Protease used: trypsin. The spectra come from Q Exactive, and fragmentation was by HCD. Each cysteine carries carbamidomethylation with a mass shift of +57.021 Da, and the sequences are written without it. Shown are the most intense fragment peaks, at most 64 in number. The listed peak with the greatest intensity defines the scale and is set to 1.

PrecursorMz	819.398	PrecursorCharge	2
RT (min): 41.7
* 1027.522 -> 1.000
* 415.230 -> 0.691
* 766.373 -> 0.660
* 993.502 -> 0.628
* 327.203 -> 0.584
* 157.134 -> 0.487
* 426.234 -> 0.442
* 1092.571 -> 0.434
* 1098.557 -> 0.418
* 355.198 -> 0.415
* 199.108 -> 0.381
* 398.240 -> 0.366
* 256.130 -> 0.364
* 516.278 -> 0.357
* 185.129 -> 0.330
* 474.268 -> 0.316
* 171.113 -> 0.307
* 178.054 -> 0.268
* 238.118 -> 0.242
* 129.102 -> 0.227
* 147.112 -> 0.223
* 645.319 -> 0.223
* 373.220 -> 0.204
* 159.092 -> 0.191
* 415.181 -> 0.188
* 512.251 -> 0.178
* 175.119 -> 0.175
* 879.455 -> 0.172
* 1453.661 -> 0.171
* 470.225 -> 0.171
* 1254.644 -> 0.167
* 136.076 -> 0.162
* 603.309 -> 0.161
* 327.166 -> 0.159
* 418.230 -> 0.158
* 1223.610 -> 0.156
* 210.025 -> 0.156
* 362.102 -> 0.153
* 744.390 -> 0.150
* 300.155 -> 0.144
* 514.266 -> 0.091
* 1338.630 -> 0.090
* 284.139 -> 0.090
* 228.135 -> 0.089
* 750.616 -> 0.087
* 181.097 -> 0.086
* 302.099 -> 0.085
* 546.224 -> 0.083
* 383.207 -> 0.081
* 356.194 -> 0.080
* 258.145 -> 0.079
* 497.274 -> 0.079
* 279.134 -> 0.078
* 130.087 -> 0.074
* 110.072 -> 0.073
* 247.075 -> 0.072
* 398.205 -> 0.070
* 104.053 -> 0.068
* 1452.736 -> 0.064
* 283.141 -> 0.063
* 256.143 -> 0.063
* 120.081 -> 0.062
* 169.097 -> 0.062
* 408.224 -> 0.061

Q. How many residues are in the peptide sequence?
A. Peptide length = 14 residues.

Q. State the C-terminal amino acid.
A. R, that is, arginine.

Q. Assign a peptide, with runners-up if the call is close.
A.
1. LADDMVNIYETPTR - 99%

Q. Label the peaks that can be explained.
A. {"104.053": "Imm-M", "136.076": "Imm-Y", "157.134": "a(2)+", "175.119": "y(1)+", "185.129": "b(2)+", "300.155": "b(3)+", "302.099": "internal-ADD", "327.203": "internal-VNI", "356.194": "y(3)-NH3+", "362.102": "internal-DDM", "373.220": "y(3)+", "415.181": "b(4)+", "474.268": "y(4)+", "546.224": "b(5)+", "603.309": "y(5)+", "766.373": "y(6)+", "879.455": "y(7)+", "993.502": "y(8)+", "1092.571": "y(9)+", "1223.610": "y(10)+", "1338.630": "y(11)+", "1453.661": "y(12)+"}
Likely interfering peptide: IAPTGVAPWVETPNGK, 2+, precursor 818.94. Ions: y(1)+ 147.112, y(4)+ 415.230, y(5)+ 516.278, y(6)+ 645.319, y(7)+ 744.390, y(9)+ 1027.522, y(10)+ 1098.557, y(12)+ 1254.644